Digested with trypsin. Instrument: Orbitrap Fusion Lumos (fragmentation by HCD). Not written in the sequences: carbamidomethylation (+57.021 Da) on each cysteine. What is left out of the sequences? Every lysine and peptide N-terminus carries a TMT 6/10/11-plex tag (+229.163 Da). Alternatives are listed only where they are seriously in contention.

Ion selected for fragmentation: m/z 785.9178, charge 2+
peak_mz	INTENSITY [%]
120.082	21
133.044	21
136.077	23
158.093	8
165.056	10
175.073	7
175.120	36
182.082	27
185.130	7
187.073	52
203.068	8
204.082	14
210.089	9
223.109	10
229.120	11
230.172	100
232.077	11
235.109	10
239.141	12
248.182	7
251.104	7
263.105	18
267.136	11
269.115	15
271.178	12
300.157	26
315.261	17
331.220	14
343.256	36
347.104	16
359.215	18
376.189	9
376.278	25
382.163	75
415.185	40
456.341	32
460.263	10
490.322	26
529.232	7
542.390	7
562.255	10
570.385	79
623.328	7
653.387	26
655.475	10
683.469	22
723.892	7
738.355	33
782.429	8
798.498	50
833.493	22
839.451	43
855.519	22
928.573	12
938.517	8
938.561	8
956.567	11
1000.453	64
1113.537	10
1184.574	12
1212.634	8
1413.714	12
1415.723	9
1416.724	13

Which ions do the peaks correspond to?
imm F = 120.082 | imm Y = 136.077 | y1-NH3 = 158.093 | y1 = 175.120 | tag ion = 230.172 | y2-NH3 = 271.178 | internal DIA = 300.157 | a1 = 331.220 | b1 = 359.215 | internal FDI = 376.189 | b2 = 460.263 | b3 = 623.328 | b4 = 738.355 | y7 = 833.493 | b6 = 1000.453 | b7 = 1113.537 | b8 = 1184.574 | y10 = 1212.634

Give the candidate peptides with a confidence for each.
ETYDFDIAVLR (prob. 99%)

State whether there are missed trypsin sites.
The peptide contains none.